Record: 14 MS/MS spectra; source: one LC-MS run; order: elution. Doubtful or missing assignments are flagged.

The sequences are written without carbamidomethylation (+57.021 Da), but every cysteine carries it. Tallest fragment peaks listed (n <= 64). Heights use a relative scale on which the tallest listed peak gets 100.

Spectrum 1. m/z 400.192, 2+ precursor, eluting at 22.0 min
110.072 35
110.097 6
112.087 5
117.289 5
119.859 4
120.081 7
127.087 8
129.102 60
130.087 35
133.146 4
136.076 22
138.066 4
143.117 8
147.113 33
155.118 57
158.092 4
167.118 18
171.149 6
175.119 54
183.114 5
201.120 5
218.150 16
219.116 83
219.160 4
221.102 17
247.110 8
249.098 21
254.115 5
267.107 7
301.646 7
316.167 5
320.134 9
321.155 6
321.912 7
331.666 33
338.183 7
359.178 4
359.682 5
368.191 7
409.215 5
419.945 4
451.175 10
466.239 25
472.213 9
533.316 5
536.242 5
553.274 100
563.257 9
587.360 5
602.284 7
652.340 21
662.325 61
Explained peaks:
112.09  R-NH3 immonium
136.08  Y immonium
158.09  y1-NH3
175.12  y1
183.11  b2-CH4SO
219.12  a2
247.11  b2
321.16  y2-NH3
338.18  y2
368.19  p-CH4SO++
409.22  y3
466.24  y4
536.24  y5-NH3
553.27  y5
652.34  y6
Peptide candidates:
- M(ox)VSGAYR - 99%
Chemical formula: C33H54N10O11S | Theoretical neutral mass: 798.3694 Da | Intensity explained: 40% | Protein's organism: Homo sapiens | Precursor neutral mass: 798.369 Da | Order not fixed by the main ion series: none

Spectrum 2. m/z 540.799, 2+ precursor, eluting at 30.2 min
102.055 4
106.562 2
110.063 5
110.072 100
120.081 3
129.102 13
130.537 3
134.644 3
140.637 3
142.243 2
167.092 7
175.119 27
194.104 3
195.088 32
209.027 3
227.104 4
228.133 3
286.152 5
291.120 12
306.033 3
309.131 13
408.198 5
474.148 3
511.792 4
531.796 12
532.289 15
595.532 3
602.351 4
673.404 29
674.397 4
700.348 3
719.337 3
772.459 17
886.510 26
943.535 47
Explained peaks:
110.07  H immonium
167.09  a2
175.12  y1
195.09  b2
228.13  internal VQ
286.15  y2-NH3
291.12  b3-H2O
309.13  b3
408.20  b4
531.80  p-H2O++
532.29  p-NH3++
602.35  y5
673.40  y6
772.46  y7
886.51  y8
943.54  y9
Peptide candidates:
- HGNVASLVQR - 99%
Chemical formula: C45H77N17O14 | Theoretical neutral mass: 1079.5836 Da | Intensity explained: 83% | Protein's organism: Homo sapiens | Precursor neutral mass: 1079.583 Da | Order not fixed by the main ion series: S6-Q9

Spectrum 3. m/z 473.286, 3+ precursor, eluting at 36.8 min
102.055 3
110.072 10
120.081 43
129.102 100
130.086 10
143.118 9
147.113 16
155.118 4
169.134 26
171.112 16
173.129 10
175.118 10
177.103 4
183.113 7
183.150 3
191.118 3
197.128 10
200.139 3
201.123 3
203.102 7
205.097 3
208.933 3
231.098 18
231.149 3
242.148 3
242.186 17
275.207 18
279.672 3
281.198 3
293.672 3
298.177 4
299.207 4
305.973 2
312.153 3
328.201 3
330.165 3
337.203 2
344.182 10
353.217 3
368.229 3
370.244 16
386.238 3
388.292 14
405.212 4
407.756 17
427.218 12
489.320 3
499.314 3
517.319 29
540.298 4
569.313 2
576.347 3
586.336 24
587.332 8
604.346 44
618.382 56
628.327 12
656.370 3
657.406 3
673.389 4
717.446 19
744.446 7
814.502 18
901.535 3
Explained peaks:
102.06  E immonium
120.08  F immonium
129.10  y1-H2O
130.09  y1-NH3
143.12  internal AV-CO
147.11  y1
169.13  internal PV-CO
171.11  internal AV
173.13  internal VT-CO
183.11  b2-NH3
197.13  internal PV
200.14  b2
201.12  internal VT
203.10  internal TE-CO
231.10  internal TE
242.15  internal AVA
242.19  internal LK
275.21  y2
281.20  b3-H2O
293.67  b6-H2O++
298.18  internal PVT
299.21  b3
312.15  internal VTE-H2O
330.17  internal VTE
344.18  internal TEL
353.22  b4-NH3
370.24  b4
388.29  y3
405.21  internal VAFS
407.76  y7++
427.22  internal PVTE
489.32  a5
517.32  b5
576.35  a6
586.34  b6-H2O
604.35  b6
618.38  y5
717.45  y6
814.50  y7
901.54  y8
Peptide candidates:
- KAVAFSPVTELKK - 99%
Chemical formula: C66H112N16O18 | Theoretical neutral mass: 1416.8341 Da | Intensity explained: 85% | Protein's organism: Homo sapiens | Precursor neutral mass: 1416.836 Da | Order not fixed by the main ion series: K1-A2, T9-E10

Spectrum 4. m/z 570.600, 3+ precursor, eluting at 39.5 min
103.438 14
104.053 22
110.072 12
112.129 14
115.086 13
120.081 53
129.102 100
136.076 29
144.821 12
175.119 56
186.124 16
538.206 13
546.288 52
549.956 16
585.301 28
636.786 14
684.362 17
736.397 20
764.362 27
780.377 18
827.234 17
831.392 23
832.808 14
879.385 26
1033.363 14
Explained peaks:
104.05  M immonium
175.12  y1
186.12  b2
546.29  y4
585.30  b7
684.36  b8
764.36  y6
831.39  b9
879.39  y7
Peptide candidates:
- GKDGVGAVM(ox)DSMELER - 90%
Chemical formula: C68H116N20O27S2 | Theoretical neutral mass: 1708.7760 Da | Intensity explained: 42% | Protein's organism: Homo sapiens | Precursor neutral mass: 1708.778 Da | Order not fixed by the main ion series: G1-K2, D3-A7, S11-M12, E13-E15

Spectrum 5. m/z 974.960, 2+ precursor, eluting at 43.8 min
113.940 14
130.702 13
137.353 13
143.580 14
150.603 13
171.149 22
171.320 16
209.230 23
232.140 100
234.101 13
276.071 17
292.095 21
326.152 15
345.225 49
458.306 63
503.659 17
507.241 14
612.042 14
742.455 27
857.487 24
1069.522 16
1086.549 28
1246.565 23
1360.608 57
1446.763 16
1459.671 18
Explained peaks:
171.15  a2
232.14  y2
292.10  internal SGM(ox)
345.23  y3
458.31  y4
742.46  y7
857.49  y8
1069.52  y10-NH3
1086.55  y10
1246.57  y11
1360.61  y12
1459.67  y13
Peptide candidates:
- VVSGM(ox)VNCNDDQGVLLGR - 90%
Chemical formula: C78H133N25O29S2 | Theoretical neutral mass: 1947.9142 Da | Intensity explained: 68% | Protein's organism: Homo sapiens | Precursor neutral mass: 1947.905 Da | Order not fixed by the main ion series: V1-M5, N9-D10, Q12-V14, G17-R18

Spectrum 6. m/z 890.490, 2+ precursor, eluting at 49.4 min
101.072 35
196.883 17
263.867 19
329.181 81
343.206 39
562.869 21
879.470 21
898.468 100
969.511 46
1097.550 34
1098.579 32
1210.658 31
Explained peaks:
101.07  Q immonium
329.18  b3
343.21  y3
898.47  y9
969.51  y10
1097.55  y11
1210.66  y12
Peptide candidates:
- SLQLQLQAPSGNTVPAR - 90%
Chemical formula: C76H130N24O25 | Theoretical neutral mass: 1778.9639 Da | Intensity explained: 77% | Protein's organism: Homo sapiens | Precursor neutral mass: 1778.965 Da | Order not fixed by the main ion series: S1-Q3, L4-Q5, P9-V14, P15-R17

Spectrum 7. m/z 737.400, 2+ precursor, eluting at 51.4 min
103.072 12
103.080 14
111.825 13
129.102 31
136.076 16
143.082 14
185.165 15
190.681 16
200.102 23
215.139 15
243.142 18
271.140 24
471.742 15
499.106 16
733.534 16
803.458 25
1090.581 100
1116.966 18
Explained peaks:
143.08  b2
200.10  b3
215.14  internal TL
271.14  b4
803.46  y7
1090.58  y10
Peptide candidates:
- AAGAISAELEATTLR - 90%
Chemical formula: C62H108N18O23 | Theoretical neutral mass: 1472.7835 Da | Intensity explained: 50% | Protein's organism: Homo sapiens | Precursor neutral mass: 1472.785 Da | Order not fixed by the main ion series: S6-E8, L9-R15

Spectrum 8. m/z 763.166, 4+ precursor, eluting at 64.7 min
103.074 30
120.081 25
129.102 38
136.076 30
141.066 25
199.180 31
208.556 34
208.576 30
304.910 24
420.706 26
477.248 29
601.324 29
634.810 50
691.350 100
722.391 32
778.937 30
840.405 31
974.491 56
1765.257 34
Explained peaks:
120.08  F immonium
420.71  b7++
477.25  b8++
601.32  y11++
634.81  b11++
691.35  b12++
840.41  b7
974.49  y9
Peptide candidates:
- FRGHLDNISNNLLIGAINIENGKANSVR - 60%
Precursor neutral mass: 3048.635 Da

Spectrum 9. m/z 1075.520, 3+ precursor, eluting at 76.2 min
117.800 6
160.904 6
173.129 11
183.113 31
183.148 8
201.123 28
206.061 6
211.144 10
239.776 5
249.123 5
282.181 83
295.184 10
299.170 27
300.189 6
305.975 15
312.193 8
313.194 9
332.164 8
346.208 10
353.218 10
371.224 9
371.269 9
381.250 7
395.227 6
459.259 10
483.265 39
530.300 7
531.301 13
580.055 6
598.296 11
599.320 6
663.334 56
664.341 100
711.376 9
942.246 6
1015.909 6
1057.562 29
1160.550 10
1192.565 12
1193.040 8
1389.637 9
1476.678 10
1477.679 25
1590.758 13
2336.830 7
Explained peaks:
173.13  a2
183.11  b2-H2O
201.12  b2
282.18  b3-H2O
300.19  b3
332.16  internal AM(ox)L
346.21  y4
381.25  b4-H2O
483.27  y5
598.30  y6
711.38  y7
1389.64  y12
1476.68  y13
Peptide candidates:
- VTVVAEENPFSMAM(ox)LLSEECFILDHGAAK - 50%
- VTVVAEENPFSM(ox)AMLLSEECFILDHGAAK - 40%
These differ only in where the modification sits.
Protein's organism: Homo sapiens | Precursor neutral mass: 3223.538 Da

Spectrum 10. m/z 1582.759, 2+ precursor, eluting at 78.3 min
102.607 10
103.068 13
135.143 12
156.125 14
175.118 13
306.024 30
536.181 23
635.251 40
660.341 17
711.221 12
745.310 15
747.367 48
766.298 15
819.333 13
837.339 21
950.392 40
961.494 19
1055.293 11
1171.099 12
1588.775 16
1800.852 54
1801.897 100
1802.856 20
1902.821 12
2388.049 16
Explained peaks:
175.12  y1
536.18  b5
635.25  b6
660.34  y6
747.37  y7
766.30  b7
819.33  b8-H2O
837.34  b8
961.49  y9
Peptide candidates:
- M(ox)GMEAVMALLEATPDTPACVVTLSGNQSVR - 45%
- MGM(ox)EAVMALLEATPDTPACVVTLSGNQSVR - 45%
These differ only in where the modification sits.
Protein's organism: Homo sapiens | Precursor neutral mass: 3163.503 Da

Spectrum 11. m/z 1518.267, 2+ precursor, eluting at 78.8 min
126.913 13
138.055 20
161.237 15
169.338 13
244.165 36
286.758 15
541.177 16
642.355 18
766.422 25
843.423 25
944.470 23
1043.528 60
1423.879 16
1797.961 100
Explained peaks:
244.17  y2
642.36  internal PVLANF
843.42  y8
944.47  y9
1043.53  y10
1797.96  y17
Peptide candidates:
- MSVSM(ox)TMNGAVIPVLANFIVTGEEQGVPK - 20%
- MSVSMTM(ox)NGAVIPVLANFIVTGEEQGVPK - 20%
- M(ox)SVSMTMNGAVIPVLANFIVTGEEQGVPK - 20%
These differ only in where the modification sits.
Precursor neutral mass: 3034.519 Da

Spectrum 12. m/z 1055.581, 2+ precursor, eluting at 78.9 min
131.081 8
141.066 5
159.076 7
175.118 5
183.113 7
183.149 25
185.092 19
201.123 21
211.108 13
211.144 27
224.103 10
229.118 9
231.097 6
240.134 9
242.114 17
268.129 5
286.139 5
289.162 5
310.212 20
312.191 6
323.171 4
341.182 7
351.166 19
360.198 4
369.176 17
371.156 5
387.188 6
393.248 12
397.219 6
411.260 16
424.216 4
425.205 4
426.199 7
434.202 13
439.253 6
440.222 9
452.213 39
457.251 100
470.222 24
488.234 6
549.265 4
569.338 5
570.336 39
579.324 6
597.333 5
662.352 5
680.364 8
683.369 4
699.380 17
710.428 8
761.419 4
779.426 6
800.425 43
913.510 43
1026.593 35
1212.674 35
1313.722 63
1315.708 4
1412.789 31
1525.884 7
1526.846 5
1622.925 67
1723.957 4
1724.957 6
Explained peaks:
131.08  internal GT-CO
141.07  internal GT-H2O
159.08  internal GT
175.12  y1
183.15  internal PI-CO
201.12  a2
211.11  b2-H2O
211.14  internal PI
229.12  b2
231.10  internal TE
268.13  b3-H2O
286.14  b3
289.16  y3
310.21  internal PIV
312.19  internal TPI
360.20  y4
369.18  b4-H2O
387.19  b4
411.26  internal TPIV
440.22  y5-NH3
457.25  y5
470.22  b5-H2O
488.23  b5
570.34  y6
680.36  b7-H2O
699.38  y7
710.43  internal PIVTWL
779.43  b8-H2O
800.43  y8
913.51  y9
1026.59  y10
1212.67  y11
1313.72  y12
1412.79  y13
1525.88  y14
1622.93  y15
Peptide candidates:
- EVGTTPIVTWLLTEIPAGGR - 99%
Chemical formula: C96H156N24O29 | Theoretical neutral mass: 2109.1470 Da | Intensity explained: 76% | Protein's organism: Homo sapiens | Precursor neutral mass: 2109.147 Da | Order not fixed by the main ion series: E1-V2

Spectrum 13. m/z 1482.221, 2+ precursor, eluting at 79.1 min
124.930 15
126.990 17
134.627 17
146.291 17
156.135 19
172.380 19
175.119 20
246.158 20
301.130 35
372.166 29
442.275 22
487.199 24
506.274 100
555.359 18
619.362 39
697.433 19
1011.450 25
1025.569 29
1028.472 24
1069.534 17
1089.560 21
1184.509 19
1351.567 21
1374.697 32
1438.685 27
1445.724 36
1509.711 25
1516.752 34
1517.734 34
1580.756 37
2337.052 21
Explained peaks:
175.12  y1
246.16  y2
301.13  b2
372.17  b3
442.28  y4-CH4SO
487.20  b4
506.27  y4
555.36  y5-CH4SO
619.36  y5
697.43  y7-CH4SO
1011.45  b9-NH3
1025.57  y10-CH4SO
1028.47  b9
1089.56  y10
1374.70  y13-CH4SO
1438.69  y13
1509.71  y14
1580.76  y15
Peptide candidates:
- NWADAQTQIQNIAASFDQEAAAILM(ox)AR - 90%
Chemical formula: C127H199N37O43S | Theoretical neutral mass: 2962.4243 Da | Intensity explained: 66% | Protein's organism: Homo sapiens | Precursor neutral mass: 2962.427 Da | Order not fixed by the main ion series: N1-W2, A5-I9, Q10-I12, S15-D17, Q18-A22, L24-M25

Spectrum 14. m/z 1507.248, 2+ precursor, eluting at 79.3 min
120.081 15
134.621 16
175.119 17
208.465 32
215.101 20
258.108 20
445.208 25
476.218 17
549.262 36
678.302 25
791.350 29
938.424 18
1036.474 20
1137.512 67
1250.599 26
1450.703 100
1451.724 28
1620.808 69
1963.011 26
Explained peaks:
120.08  F immonium
175.12  y1
215.10  b2
258.11  internal QE
445.21  b4-H2O
549.26  y5
678.30  y6
791.35  b7
938.42  b8
1036.47  y9
1137.51  y10
1250.60  y11
1450.70  b13
1620.81  y15
1963.01  y18
Peptide candidates:
- DVTFAQEFINLDGISLLTQMVESGTER - 90%
Chemical formula: C131H209N33O46S | Theoretical neutral mass: 3012.4750 Da | Intensity explained: 85% | Protein's organism: Homo sapiens | Precursor neutral mass: 3012.481 Da | Order not fixed by the main ion series: D1-V2, T3-E7, N10-D12, I14-L16, Q19-V21, S23-E26

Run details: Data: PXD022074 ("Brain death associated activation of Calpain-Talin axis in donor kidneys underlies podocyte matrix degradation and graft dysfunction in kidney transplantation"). The biological source of the sample is Homo sapiens. The sample: run type: fraction series; material: kidney cortex biopsy, pooled; fraction: gel slice 09. enzyme=trypsin. The instrument in this experiment was Q Exactive HF.